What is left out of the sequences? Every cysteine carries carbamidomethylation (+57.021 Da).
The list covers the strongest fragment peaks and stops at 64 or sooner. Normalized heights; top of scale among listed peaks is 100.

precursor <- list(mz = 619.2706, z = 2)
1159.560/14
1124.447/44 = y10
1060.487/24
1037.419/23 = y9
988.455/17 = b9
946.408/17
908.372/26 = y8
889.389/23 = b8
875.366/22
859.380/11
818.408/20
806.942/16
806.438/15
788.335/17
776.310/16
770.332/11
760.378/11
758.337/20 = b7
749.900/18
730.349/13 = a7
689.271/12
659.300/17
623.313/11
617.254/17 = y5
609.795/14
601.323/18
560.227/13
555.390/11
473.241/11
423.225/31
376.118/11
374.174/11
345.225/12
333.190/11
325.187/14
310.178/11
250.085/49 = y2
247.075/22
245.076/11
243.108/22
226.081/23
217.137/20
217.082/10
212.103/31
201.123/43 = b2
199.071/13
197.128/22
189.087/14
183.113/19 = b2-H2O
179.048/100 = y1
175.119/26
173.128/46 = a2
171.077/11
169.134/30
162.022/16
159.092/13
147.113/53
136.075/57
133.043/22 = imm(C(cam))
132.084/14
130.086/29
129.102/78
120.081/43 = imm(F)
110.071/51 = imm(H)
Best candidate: LSESGFHMVAC 99%
Formula: C52H80N14O17S2
Monoisotopic mass: 1236.5267 Da
Error: -0.1 ppm
Matched intensity: 37%
Backbone bonds with an ion: 8 of 10
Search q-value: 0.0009
Specificity: one end was not made by the enzyme
Order taken from the database: S4-F6

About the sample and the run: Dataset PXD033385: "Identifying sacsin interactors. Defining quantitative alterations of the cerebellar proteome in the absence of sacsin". The study covers Homo sapiens and Mus musculus. Sample conditions: strain: C57BL/6; material: cerebellum; genotype: Sacs knockout; extract: whole tissue lysate (8 M urea); method: Orbitrap Exploris 480. Digestion enzyme: trypsin. Precursors were fragmented using HCD.